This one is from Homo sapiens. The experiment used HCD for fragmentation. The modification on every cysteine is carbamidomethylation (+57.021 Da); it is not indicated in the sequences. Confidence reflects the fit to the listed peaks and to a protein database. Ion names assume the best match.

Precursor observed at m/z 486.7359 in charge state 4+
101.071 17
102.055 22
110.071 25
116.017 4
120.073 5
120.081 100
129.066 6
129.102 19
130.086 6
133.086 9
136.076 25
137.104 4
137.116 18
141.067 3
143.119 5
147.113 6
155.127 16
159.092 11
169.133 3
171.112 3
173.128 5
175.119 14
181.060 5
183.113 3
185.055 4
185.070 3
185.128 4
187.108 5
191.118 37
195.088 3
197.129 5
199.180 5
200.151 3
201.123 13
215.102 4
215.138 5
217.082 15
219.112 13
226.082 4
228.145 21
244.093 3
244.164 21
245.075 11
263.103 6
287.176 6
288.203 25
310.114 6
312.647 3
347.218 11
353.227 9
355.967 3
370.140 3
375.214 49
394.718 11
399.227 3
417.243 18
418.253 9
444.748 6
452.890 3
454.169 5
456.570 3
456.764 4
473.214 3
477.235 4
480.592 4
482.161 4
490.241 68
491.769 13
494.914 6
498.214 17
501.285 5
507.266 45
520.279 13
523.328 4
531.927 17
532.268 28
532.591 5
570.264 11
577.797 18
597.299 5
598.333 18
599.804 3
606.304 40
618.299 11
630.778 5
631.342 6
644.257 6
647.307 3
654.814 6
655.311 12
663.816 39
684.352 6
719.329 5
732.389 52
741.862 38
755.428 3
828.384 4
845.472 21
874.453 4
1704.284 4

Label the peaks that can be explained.
175.12,y1 +R
288.20,y2 +L
417.24,y3 +E
532.27,y4 +D
631.34,y5 +V
732.39,y6 +T
845.47,y7 +I
491.77,y8^2 +H
520.28,y9^2 +G
577.80,y10^2 +D
606.30,y11^2 +G
663.82,y12^2 +D
228.15,b2 +RA
375.21,b3 +F
490.24,b4 +D
618.30,b5 +Q
597.30,y11-H2O^2
654.81,y12-H2O^2
655.31,y12-NH3^2
719.33,y13-NH3^2
473.21,b4-NH3
200.15,a2
347.22,a3
173.13,TV-CO internal
183.11,TV-H2O internal
187.11,VD-CO internal
191.12,AF-CO internal
195.09,GH internal
197.13,IT-H2O internal
201.12,TV internal
215.10,VD internal
215.14,IT internal
217.08,DE-CO internal
219.11,AF internal
244.09,DQ internal
245.08,DE internal
263.10,FD internal
310.11,DGH internal
101.07,immonium Q
102.06,immonium E
110.07,immonium H
120.08,immonium F

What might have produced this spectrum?
RAFDQDGDGHITVDELR
Estimated probability: 99%

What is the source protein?
Calmodulin-like protein 5 (CALML5, Q9NZT1), residues 88 to 104.

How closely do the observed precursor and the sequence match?
The m/z calculates to 486.7356, so the error is +0.6 ppm.

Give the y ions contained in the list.
y1, y2, y3, y4, y5, y6, y7, y8, y9, y10, y11 and y12.

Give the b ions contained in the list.
b2, b3, b4 and b5.